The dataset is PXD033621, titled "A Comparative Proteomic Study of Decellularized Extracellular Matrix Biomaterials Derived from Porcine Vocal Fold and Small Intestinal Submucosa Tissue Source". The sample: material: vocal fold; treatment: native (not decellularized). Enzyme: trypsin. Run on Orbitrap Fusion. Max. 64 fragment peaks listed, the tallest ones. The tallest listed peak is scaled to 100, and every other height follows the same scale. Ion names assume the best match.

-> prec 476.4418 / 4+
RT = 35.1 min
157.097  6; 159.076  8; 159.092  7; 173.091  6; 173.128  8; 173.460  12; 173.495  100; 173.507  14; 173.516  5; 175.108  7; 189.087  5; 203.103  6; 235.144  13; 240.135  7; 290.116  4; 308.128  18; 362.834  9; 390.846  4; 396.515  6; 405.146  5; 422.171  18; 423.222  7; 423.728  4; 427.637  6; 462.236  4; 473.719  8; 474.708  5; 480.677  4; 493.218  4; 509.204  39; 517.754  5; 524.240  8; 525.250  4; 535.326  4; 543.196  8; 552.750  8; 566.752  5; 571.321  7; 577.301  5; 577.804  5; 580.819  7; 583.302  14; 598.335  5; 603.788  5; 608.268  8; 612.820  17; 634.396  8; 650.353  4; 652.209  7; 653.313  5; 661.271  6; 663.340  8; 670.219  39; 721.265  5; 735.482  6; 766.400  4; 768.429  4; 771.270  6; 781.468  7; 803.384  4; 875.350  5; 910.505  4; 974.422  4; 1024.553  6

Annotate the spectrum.
670.219 -> y5 | 509.204 -> y4 | 308.128 -> y2 | 422.171 -> y3 | 159.076 -> b2 | 608.268 -> b10-H2O(2+) | 159.092 -> imm(W) | 652.209 -> y5-H2O | 240.135 -> b3-H2O | 771.270 -> y6 | 405.146 -> y3-NH3 | 721.265 -> y11-H2O(2+) | 566.752 -> b9(2+) | 493.218 -> b8(2+) | 290.116 -> y2-H2O

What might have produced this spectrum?
GTVWHKDC(cm)FTC(cm)SNC(cm)K
How sure: 99%
Not ruled out: none close
Probably mixed in: TTAENEFVM(ox)LKK, charge 3, m/z 476.25; its peaks: 203.103 -> b2 | 535.326 -> y4 | 634.396 -> y5 | 781.468 -> y6 | 910.505 -> y7 | 1024.553 -> y8